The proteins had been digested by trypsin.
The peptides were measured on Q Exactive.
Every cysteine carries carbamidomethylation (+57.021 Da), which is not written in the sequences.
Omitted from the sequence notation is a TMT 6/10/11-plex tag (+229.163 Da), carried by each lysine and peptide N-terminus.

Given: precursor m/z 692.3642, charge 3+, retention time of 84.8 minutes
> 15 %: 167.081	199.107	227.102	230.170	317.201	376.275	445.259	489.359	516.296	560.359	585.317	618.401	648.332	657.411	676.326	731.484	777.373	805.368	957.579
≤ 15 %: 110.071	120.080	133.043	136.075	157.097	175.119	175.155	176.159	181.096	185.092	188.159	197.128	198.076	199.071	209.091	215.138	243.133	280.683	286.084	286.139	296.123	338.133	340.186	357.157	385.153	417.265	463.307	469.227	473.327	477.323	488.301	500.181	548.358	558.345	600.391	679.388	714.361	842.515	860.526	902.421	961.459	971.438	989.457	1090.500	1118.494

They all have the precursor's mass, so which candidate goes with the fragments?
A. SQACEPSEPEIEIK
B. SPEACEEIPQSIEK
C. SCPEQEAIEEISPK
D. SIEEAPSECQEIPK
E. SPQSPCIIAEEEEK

Answer: A, SQACEPSEPEIEIK.

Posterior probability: 99%
Annotation:
| m/z | ion |
|---|---|
| 376.28 | y1 |
| 489.36 | y2 |
| 618.40 | y3 |
| 731.48 | y4 |
| 860.53 | y5 |
| 957.58 | y6 |
| 317.20 | b1 |
| 445.26 | b2 |
| 516.30 | b3 |
| 676.33 | b4 |
| 805.37 | b5 |
| 902.42 | b6 |
| 989.46 | b7 |
| 1118.49 | b8 |
| 600.39 | y3-H2O |
| 842.52 | y5-H2O |
| 971.44 | b7-H2O |
| 417.27 | a2 |
| 488.30 | a3 |
| 648.33 | a4 |
| 777.37 | a5 |
| 961.46 | a7 |
| 1090.50 | a8 |
| 157.10 | int PS-CO |
| 167.08 | int PS-H2O |
| 185.09 | int PS |
| 199.11 | int EP-CO |
| 209.09 | int EP-H2O |
| 215.14 | int EI-CO |
| 227.10 | int EP |
| 243.13 | int EI |
| 340.19 | int PEI |
| 469.23 | int EPEI |
| 133.04 | immonium C(cam) |
| 230.17 | tag ion |